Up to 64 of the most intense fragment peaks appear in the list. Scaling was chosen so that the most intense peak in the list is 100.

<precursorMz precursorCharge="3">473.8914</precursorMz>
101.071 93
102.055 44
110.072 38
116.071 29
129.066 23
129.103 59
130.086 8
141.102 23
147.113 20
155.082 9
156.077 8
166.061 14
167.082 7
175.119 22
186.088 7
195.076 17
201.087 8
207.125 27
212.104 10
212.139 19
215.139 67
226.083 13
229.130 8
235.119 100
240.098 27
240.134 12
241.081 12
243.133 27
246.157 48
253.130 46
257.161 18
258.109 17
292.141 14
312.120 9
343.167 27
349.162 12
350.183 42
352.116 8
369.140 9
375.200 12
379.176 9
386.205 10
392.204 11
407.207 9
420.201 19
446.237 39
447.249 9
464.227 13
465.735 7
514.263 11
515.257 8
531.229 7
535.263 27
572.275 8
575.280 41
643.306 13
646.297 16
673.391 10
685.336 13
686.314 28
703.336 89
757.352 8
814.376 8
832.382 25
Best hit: (cam)-AKEQENQANPHP 55%; or AK(cam)EQENQANPHP 30%
Protein: Uncharacterized protein (D9Q98_002316, A0A9D4TW54)
Protein's organism: Chlorella vulgaris
Labelled peaks, taking the likeliest candidate: {"101.071": "a1", "102.055": "immonium E", "110.072": "immonium H", "116.071": "y1", "129.066": "b1", "235.119": "y2-H2O", "240.134": "b2-NH3", "253.130": "y2", "257.161": "b2", "349.162": "internal NPH", "350.183": "y3", "379.176": "b6 2+", "386.205": "b3", "420.201": "internal ANPH", "464.227": "y4", "514.263": "b4", "535.263": "y5", "643.306": "b5", "757.352": "b6"}

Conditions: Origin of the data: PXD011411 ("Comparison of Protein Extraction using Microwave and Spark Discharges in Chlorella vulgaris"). Organism: Chlorella vulgaris. Sample details: material: whole cells; treatment: spark discharge; extract: pellet; time: directly processed. The proteins were cleaved with trypsin. Mass spectrometer: Q Exactive. Fragmentation method: HCD.